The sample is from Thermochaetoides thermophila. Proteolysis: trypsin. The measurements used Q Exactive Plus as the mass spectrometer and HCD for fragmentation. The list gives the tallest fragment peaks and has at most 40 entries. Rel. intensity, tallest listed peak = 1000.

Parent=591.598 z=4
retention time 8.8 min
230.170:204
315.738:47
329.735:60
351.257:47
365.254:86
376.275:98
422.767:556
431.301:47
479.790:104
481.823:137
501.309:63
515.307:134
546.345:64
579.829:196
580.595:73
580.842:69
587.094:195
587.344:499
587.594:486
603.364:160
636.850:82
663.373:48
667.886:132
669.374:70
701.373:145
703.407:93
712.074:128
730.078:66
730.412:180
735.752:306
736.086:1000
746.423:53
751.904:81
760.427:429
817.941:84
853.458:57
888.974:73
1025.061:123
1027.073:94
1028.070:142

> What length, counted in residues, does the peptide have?
Residue count: 13.

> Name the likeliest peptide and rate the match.
[TMT6plex]-K[TMT6plex]AADNAENETQK[TMT6plex]K[TMT6plex], probability 0.99

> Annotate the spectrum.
{"b4++": 422.767, "prec-NH3++++": 587.344, "prec-NH3++++ M+1": 587.594, "y9++": 760.427, "cleaved tag": 230.170, "b7++": 579.829, "prec-H2O++++": 587.094, "y6++": 603.364, "b9++": 701.373, "y4++": 481.823, "b6++": 515.307, "y7++": 667.886, "b5++": 479.790, "y1": 376.275, "y8++": 703.407, "b3++": 365.254, "y10++": 817.941, "b8++": 636.850, "b10++": 751.904, "y12++": 888.974, "y5++": 546.345, "b2++": 329.735, "y11++": 853.458, "b12+++": 663.373, "y3++": 431.301}

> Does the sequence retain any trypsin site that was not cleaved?
The number of missed sites is 2: after K1 and K12.

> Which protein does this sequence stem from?
Dipeptidyl peptidase 3 (CTHT_0009590, G0S0D1, Chaetomium thermophilum), residues 263 to 275.